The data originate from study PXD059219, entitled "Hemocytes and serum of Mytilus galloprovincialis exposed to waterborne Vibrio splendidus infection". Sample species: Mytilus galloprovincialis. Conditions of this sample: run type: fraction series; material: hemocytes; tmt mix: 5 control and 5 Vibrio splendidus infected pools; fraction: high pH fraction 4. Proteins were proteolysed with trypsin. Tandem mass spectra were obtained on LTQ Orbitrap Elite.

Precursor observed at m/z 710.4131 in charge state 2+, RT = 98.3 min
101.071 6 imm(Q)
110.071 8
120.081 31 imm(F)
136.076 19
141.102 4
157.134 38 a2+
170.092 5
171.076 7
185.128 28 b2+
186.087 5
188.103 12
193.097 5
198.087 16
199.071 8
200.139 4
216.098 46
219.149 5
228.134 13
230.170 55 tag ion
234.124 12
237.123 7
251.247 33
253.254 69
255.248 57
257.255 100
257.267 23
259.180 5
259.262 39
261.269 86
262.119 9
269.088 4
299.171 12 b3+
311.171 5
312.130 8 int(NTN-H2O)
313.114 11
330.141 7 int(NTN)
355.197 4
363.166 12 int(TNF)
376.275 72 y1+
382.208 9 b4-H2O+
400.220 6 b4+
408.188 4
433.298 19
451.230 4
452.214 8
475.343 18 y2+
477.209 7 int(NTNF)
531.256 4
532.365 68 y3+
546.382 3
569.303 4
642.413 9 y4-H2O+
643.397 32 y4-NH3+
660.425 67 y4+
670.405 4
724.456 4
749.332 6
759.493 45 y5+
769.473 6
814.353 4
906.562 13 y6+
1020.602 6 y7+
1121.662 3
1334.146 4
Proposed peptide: ALNTNFVQGVK[TMT6plex]
ID confidence: 0.99
Also possible: none in contention
Modified residues: a TMT 6/10/11-plex tag on K11
Precursor mass error: +2.2 ppm
Matched intensity: 44%
Bonds covered: 9 of 10
Order taken from the database: A1-L2